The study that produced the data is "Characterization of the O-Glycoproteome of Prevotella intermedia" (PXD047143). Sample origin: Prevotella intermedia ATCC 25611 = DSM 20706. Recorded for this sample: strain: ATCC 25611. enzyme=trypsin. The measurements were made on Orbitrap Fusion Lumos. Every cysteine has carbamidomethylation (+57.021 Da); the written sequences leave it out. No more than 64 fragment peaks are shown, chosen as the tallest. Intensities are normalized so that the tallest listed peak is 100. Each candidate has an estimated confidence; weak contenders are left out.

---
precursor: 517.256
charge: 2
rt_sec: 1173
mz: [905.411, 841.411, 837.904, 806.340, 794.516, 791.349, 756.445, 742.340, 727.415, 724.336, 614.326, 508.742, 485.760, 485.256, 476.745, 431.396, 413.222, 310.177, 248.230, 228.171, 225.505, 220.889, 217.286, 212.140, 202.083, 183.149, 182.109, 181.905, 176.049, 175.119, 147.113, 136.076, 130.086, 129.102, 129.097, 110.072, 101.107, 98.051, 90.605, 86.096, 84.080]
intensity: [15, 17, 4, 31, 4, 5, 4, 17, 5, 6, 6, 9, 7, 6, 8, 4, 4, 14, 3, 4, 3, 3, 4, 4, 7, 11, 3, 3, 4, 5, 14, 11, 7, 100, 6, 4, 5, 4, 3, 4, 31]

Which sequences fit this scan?
KVGYM[Oxidation]EYK
Probability correct: 0.99

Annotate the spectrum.
147.113 y1, 310.177 y2, 806.340 y6, 905.411 y7, 228.171 b2, 724.336 b6, 129.102 y1-H2O, 130.086 y1-NH3, 742.340 y6-CH4SO, 841.411 y7-CH4SO, 101.107 a1, 485.256 precursor-CH4SO++, 508.742 precursor-NH3++, 84.080 imm K-NH3, 136.076 imm Y, 485.760 precursor-CH4SO++ isotope

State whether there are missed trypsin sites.
Missed cleavage count: 1; located after K1.

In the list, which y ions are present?
y1, y2, y6 and y7.

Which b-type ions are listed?
b2 and b6.

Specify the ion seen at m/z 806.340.
The signal at m/z 806.340 is annotated y6: the last 6 residues (GYMEYK), charge 1+.